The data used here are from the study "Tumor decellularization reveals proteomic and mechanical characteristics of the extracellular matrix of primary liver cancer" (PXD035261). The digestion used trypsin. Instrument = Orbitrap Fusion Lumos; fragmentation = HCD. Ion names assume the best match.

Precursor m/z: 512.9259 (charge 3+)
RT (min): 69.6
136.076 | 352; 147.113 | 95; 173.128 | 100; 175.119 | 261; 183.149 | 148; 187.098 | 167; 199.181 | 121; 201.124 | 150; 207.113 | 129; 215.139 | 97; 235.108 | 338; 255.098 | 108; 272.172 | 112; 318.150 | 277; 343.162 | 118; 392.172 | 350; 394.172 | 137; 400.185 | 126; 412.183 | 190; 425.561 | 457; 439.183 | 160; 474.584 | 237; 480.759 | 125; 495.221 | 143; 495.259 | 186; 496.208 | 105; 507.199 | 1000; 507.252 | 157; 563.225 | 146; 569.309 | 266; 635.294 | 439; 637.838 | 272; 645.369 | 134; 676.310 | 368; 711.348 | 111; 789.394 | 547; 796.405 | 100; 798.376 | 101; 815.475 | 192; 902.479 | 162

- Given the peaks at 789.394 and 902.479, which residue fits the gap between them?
  The observed gap, 113.085, agrees with the residue mass of leucine or isoleucine (L/I), 113.084.

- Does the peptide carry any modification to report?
  Yes, namely deamidation on N1 and carbamidomethylation on C11.

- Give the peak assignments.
  175.12 is y1+; 392.17 is y3+; 507.20 is y4+; 635.29 is y5+; 318.15 is y5++; 569.31 is y9++; 637.84 is y10++; 425.56 is y10+++; 474.58 is y11+++; 563.23 is b4+; 676.31 is b5+; 789.39 is b6+; 902.48 is b7+; 235.11 is a2+; 507.25 is precursor-NH3+++; 136.08 is imm Y

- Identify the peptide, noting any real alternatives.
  {"N(+0.98)FHYLLIKDGC(+57.02)R": "near certain, 98%"}